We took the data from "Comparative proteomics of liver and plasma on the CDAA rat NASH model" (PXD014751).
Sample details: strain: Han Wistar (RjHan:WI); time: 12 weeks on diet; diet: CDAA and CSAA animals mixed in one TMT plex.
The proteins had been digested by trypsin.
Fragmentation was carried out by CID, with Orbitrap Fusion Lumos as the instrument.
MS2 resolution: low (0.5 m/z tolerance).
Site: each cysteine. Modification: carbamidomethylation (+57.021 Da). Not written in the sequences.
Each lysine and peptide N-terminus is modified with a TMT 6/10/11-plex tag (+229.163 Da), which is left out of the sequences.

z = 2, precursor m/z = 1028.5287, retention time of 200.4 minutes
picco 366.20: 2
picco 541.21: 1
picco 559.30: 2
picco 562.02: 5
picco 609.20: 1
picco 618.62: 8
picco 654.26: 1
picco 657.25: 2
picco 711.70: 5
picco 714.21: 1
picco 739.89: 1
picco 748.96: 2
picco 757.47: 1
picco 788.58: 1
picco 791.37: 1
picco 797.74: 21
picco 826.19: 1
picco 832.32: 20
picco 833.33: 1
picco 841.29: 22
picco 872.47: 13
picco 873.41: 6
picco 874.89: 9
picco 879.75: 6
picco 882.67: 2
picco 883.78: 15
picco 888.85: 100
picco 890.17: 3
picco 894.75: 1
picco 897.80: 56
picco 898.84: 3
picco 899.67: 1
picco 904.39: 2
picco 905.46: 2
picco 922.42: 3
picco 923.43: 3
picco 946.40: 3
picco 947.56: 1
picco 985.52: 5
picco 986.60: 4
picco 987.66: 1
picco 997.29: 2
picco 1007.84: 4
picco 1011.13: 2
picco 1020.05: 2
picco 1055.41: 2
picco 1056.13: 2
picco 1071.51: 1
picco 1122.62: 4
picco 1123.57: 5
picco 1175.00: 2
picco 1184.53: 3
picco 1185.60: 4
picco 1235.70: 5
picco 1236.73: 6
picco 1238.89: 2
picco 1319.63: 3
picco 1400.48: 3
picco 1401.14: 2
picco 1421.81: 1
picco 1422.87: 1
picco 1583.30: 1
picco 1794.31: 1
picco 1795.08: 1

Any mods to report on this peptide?
Nope.

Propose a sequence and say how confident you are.
LSGAQADLHIGEGDSIPF [0.99]

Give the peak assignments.
y11: 1184.53
b7: 872.47
b8: 985.52
b9: 1122.62
b9++: 562.02
b10: 1235.70
b14++: 797.74
b15++: 841.29
b16++: 897.80
b15-NH3++ or b15-H2O++: 832.32
b16-H2O++ or b16-NH3++: 888.85
b7 13C: 873.41

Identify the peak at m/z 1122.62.
At m/z 1122.62 the ion is b9, which denotes the first 9 residues (LSGAQADLH), charge 1+.

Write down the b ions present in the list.
b7, b8, b9, b10, b14, b15 and b16.